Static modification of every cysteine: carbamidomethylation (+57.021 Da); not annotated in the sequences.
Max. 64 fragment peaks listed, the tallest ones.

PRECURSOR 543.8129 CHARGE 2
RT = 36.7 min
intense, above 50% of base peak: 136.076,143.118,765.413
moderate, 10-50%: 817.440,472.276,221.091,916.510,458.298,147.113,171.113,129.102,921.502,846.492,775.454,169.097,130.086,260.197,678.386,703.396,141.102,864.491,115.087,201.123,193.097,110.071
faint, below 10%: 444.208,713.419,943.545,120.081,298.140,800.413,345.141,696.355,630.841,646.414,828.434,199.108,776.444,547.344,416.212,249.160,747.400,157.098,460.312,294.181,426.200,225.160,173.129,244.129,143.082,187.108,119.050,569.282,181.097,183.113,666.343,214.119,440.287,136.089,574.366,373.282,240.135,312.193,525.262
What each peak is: y1-18 129.10, y1-17 130.09, a2 143.12, y1 147.11, b2 171.11, y2 260.20, y3 373.28, ENSL internal 444.21, y4 460.31, y6 703.40, y7-17 800.41, y7 817.44, y8 916.51
Shortlist:
1. GIVNENSLIK | high, 99%
Modified residues: none; Elemental formula: C47H83N13O16; Precursor error: +2.9 ppm; Explained intensity: 33%; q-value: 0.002; Specificity: one end was not made by the enzyme; Order taken from the database: G1-I2, E5-N6

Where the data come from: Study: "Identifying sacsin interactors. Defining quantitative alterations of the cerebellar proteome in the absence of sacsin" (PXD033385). The study's record names Homo sapiens and Mus musculus. Protein digestion was performed with trypsin. Ions fragmented via HCD.